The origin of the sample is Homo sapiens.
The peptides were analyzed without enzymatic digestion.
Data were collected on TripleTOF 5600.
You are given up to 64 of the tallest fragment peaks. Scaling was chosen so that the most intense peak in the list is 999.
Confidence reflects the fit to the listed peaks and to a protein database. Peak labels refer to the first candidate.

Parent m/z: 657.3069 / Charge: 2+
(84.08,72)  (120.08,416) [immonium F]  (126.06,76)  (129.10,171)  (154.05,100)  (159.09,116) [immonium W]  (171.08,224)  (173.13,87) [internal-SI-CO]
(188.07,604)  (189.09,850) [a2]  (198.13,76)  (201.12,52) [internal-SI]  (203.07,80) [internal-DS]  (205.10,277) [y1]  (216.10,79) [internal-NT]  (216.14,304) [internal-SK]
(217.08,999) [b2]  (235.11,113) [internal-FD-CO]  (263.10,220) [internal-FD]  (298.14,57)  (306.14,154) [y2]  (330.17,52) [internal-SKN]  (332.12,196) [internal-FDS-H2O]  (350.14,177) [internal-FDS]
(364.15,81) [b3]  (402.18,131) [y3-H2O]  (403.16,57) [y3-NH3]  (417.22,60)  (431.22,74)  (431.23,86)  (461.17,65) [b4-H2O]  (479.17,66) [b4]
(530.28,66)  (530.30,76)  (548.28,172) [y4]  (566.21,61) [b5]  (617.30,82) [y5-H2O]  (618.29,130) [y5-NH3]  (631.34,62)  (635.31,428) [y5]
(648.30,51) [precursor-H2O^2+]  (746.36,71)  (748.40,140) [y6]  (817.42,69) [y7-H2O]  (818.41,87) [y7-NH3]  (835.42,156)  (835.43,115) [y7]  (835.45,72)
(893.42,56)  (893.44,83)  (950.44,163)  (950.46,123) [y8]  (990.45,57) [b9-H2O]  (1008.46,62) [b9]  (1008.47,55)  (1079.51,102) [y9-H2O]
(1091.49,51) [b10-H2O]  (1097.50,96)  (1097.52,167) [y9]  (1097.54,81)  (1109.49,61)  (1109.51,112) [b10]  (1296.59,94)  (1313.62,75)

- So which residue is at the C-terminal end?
  W = tryptophan.

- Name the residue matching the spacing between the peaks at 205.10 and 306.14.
  Between the peaks lies a gap of 101.04, matching threonine (T), for which the residue mass is 101.05.

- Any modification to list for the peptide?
  No, none.

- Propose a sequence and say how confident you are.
  SEFDSISKNTW (firm)

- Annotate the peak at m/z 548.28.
  Peak m/z 548.28 -> y4: the last 4 residues (KNTW), charge 1+.